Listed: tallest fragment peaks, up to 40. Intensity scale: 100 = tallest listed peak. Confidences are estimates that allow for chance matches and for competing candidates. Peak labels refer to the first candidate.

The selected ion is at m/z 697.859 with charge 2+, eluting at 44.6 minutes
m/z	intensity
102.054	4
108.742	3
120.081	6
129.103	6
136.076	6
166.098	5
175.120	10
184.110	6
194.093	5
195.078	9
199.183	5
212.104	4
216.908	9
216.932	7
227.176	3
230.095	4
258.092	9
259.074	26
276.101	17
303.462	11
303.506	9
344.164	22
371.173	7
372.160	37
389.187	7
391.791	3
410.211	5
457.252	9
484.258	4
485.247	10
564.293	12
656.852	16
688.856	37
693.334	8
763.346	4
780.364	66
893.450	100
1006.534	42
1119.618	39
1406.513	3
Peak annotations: 175.12 y1 +R, 564.29 y4 +NFQ, 693.33 y5 +E, 780.36 y6 +S, 893.45 y7 +L, 1006.53 y8 +I, 1119.62 y9 +I, 276.10 b2 +QM[+15.9949], 389.19 b3 +I, 763.35 y6-NH3, 212.10 b2-CH4SO, 258.09 b2-H2O, 259.07 b2-NH3, 371.17 b3-H2O, 372.16 b3-NH3, 484.26 b4-H2O, 485.25 b4-NH3, 688.86 prec-H2O^2, 199.18 int II-CO, 227.18 int II, 102.05 E immonium, 120.08 F immonium
Potential peptides:
#1 QM[+15.9949]IILSENFQR, probability 99%
Share of listed intensity explained: 77% | Bond coverage: 7 of 10 | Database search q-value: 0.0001 | Precursor neutral mass: 1393.703 Da | Residues the ladder does not order: Q1-M2, N8-Q10

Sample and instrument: The sample was prepared from Drosophila melanogaster. Sample details: material: cultured cells; medium: Schneider's Drosophila medium; time: 48 h. The proteins underwent trypsin digestion. Instrument = Q Exactive HF; fragmentation = HCD.